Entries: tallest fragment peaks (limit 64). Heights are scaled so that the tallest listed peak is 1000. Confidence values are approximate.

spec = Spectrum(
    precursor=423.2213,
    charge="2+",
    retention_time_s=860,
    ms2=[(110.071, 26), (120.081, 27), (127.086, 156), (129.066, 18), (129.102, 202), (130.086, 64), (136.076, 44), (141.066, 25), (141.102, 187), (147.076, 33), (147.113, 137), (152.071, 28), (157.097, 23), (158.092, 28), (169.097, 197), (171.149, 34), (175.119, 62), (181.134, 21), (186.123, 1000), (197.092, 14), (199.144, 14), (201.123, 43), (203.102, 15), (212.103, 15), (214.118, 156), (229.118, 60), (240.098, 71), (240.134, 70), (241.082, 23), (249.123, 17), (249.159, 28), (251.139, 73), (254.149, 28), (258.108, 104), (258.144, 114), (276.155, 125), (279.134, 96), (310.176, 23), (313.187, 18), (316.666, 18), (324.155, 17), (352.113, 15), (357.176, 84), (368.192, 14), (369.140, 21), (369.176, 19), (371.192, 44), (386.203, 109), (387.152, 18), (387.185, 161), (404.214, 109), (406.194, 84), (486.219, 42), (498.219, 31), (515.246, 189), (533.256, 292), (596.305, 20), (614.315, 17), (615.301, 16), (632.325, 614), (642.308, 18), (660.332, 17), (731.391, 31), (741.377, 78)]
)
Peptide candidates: {"NVVEQEK": "99%"}
Modifications: none
Elemental formula: C35H60N10O14
Precursor error: -1.2 ppm
Taxon: Bos taurus
Measured neutral mass: 844.428 Da
Residues the ladder does not order: none
Assignments:
m/z 129.102: y1-H2O
m/z 130.086: y1-NH3
m/z 147.113: y1
m/z 171.149: internal VV-CO
m/z 186.123: a2
m/z 197.092: b2-NH3
m/z 199.144: internal VV
m/z 201.123: internal VE-CO
m/z 214.118: b2
m/z 229.118: internal VE
m/z 240.098: internal EQ-H2O
m/z 258.108: internal EQ
m/z 258.144: y2-H2O
m/z 276.155: y2
m/z 313.187: b3
m/z 316.666: y5^2
m/z 357.176: internal VEQ
m/z 369.140: internal EQE-H2O
m/z 386.203: y3-H2O
m/z 387.152: internal EQE
m/z 387.185: y3-NH3
m/z 404.214: y3
m/z 486.219: internal VEQE
m/z 515.246: y4-H2O
m/z 533.256: y4
m/z 614.315: y5-H2O
m/z 615.301: y5-NH3
m/z 632.325: y5
m/z 731.391: y6

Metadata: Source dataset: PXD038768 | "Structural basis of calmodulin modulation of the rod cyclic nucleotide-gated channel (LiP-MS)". Sample origin: Bos taurus. Conditions of this sample: material: rod outer segment membranes. The protease used was trypsin. The fragmentation method was HCD, and the measurements were made on Orbitrap Exploris 480.